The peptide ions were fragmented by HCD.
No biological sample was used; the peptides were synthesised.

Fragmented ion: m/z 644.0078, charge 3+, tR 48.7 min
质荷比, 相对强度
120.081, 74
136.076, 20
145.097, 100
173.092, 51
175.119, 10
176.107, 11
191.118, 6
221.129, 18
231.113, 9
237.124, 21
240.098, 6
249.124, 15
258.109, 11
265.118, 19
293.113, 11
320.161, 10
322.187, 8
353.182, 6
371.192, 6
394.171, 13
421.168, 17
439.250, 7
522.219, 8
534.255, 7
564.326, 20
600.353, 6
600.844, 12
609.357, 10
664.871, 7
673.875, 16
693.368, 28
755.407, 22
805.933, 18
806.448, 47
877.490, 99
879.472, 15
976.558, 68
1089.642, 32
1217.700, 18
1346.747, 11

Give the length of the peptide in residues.
A total of 16 residues.

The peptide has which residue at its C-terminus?
Arginine, written R.

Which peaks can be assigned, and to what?
120.081 imm F
136.076 imm Y
145.097 a2
173.092 b2
175.119 y1
221.129 int. FT-CO
231.113 int. FT-H2O
237.124 int. TY-CO
240.098 int. EQ-H2O
249.124 int. FT
258.109 int. EQ
265.118 int. TY
293.113 int. YE
320.161 b3
322.187 y2
353.182 int. EQL-H2O
371.192 int. EQL
439.250 y7²⁺
522.219 int. TYEQ
534.255 int. YEQL
564.326 y4
600.353 y10-H2O²⁺
600.844 y10-NH3²⁺
609.357 y10²⁺
664.871 y11-H2O²⁺
673.875 y11²⁺
693.368 y5
755.407 y12²⁺
805.933 y13²⁺
806.448 y6
877.490 y7
879.472 y14²⁺
976.558 y8
1089.642 y9
1217.700 y10
1346.747 y11

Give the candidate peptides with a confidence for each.
1. TAFTYEQLVALENKFR (almost certain, 99%)

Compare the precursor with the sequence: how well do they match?
Error +1.0 ppm vs. calculated m/z 644.0071.

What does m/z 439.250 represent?
The ion y7²⁺ gives the peak at m/z 439.250; it corresponds to the last 7 residues (ALENKFR), charge 2+.

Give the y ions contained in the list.
y1, y2, y4, y5, y6, y7, y8, y9, y10, y11, y12, y13 and y14.